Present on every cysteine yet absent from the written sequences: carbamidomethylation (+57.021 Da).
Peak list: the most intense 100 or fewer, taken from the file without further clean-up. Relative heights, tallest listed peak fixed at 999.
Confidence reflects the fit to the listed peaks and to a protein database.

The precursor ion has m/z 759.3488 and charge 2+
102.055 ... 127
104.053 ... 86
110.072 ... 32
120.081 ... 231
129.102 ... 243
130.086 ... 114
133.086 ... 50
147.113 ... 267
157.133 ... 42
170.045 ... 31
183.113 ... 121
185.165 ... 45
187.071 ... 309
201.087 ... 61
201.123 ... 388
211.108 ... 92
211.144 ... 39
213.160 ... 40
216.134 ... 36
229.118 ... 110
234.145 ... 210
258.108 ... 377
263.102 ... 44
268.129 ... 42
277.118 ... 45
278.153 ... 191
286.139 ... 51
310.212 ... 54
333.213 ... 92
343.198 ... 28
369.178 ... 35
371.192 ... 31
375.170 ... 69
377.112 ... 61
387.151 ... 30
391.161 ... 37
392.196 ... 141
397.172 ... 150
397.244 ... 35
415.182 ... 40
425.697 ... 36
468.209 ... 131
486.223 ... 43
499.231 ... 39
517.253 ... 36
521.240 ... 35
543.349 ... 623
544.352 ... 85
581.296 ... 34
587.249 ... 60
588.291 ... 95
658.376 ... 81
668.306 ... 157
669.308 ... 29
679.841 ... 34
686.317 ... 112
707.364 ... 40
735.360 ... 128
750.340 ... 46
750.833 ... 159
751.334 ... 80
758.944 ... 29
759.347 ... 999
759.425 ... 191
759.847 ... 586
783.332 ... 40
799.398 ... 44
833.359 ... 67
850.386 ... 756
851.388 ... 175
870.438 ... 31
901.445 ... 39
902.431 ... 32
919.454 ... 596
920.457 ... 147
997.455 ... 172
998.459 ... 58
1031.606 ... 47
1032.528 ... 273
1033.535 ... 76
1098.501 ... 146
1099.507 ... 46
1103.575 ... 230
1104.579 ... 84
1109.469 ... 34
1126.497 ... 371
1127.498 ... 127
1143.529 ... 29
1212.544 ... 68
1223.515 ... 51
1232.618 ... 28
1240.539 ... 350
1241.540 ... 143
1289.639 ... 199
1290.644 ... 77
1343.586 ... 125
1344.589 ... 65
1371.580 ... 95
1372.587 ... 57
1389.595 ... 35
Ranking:
- RMAGTAFDFENMK, probability 0.99
PTMs: none
Molecular formula: C65H100N18O20S2
Error: +1.8 ppm
Backbone bonds with an ion: 8 of 12
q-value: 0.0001
Source protein: Rab GDP dissociation inhibitor alpha (GDI1, P31150)
Taxon: Homo sapiens
Observed mass: 1516.683 Da
Ion assignments: 102.055 is Imm-E, 104.053 is Imm-M, 120.081 is Imm-F, 129.102 is y1-H2O, 130.086 is y1-NH3, 147.113 is y1, 278.153 is y2, 286.139 is b6-NH3^2, 375.170 is y3-NH3, 391.161 is internal FEN, 392.196 is y3, 425.697 is b8^2, 499.231 is b9^2, 517.253 is b5, 521.240 is y4, 588.291 is b6, 668.306 is y5, 669.308 is y5 13C, 707.364 is a7, 735.360 is b7, 750.340 is precursor-H2O^2, 750.833 is precursor-NH3^2, 751.334 is precursor-NH3^2 13C, 759.347 is precursor^2, 759.847 is precursor^2 13C, 783.332 is y6, 833.359 is b8-NH3, 850.386 is b8, 851.388 is b8 13C, 997.455 is b9, 998.459 is b9 13C, 1098.501 is a10, 1099.507 is a10 13C, 1109.469 is b10-NH3, 1126.497 is b10, 1127.498 is b10 13C, 1212.544 is y11-H2O, 1223.515 is b11-NH3, 1240.539 is b11, 1241.540 is b11 13C, 1343.586 is y12-H2O, 1344.589 is y12-H2O 13C, 1371.580 is b12, 1372.587 is b12 13C
Likely also present: EVGEAICTDPLVSK/2 at m/z 759.38, with 229.118 is b2, 234.145 is y2, 333.213 is y3, 415.182 is b4, 486.223 is b5, 543.349 is y5, 658.376 is y6, 759.425 is y7, 919.454 is y8, 1103.575 is y10, 1232.618 is y11, 1289.639 is y12

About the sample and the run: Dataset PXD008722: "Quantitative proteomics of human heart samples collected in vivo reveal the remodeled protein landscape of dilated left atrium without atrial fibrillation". organism=Homo sapiens. Deep label-free proteomics of cardiac biopsies taken during mitral valve surgery from patients with mitral valve regurgitation and dilated left atrium but no atrial fibrillation, comparing right atrium, left atrium and left ventricle. These runs cover only right atrial biopsies from three individuals, each pre-fractionated into 12 high-pH fractions. Recorded for this sample: material: right atrium biopsy; clinical group: mitral valve regurgitation; fraction: 7. The protein sample was treated with trypsin for digestion. Run on Q Exactive, fragmented with HCD.